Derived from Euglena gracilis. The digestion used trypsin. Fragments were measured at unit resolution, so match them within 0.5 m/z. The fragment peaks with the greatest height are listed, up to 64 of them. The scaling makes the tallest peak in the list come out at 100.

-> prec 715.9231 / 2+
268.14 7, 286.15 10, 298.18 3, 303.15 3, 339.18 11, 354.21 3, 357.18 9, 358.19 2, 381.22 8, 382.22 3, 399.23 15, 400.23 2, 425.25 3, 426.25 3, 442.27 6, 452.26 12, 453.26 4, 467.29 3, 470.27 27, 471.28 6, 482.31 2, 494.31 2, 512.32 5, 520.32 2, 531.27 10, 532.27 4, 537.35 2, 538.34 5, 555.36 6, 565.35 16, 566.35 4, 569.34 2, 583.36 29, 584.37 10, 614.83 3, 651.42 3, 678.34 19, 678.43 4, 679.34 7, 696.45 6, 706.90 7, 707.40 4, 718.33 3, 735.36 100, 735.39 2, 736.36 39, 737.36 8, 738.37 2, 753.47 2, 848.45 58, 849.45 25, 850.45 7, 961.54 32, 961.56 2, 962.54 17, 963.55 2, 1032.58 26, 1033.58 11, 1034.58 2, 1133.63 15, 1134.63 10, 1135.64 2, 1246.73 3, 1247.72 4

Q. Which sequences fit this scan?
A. {"LALTALLGFEVQR": "99%"}

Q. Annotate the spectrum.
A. y2-NH3 at 286.15, b3 at 298.18, y2 at 303.15, b4-H2O at 381.22, b4 at 399.23, b4 M+1 at 400.23, a5 at 442.27, b5-H2O at 452.26, b5 at 470.27, b5 M+1 at 471.28, y4 at 531.27, y4 M+1 at 532.27, a6 at 555.36, b6-H2O at 565.35, b6-H2O M+1 at 566.35, b6 at 583.36, b6 M+1 at 584.37, y5 at 678.34, b7 at 696.45, precursor-H2O^2+ at 706.90, y6-NH3 at 718.33, y6 at 735.36, b8 at 753.47, y7 at 848.45, y7 M+1 at 849.45, y8 at 961.54, y9 at 1032.58, y9 M+1 at 1033.58, y10 at 1133.63, y10 M+1 at 1134.63, y11 at 1246.73

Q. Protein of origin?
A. Light-harvesting complex I LH38 proteins (P08976), residues 132 to 144; number of other genes with the same peptide: 3.

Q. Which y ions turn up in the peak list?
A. y2, y4, y5, y6, y7, y8, y9, y10 and y11.

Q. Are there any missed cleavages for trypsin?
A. None were missed.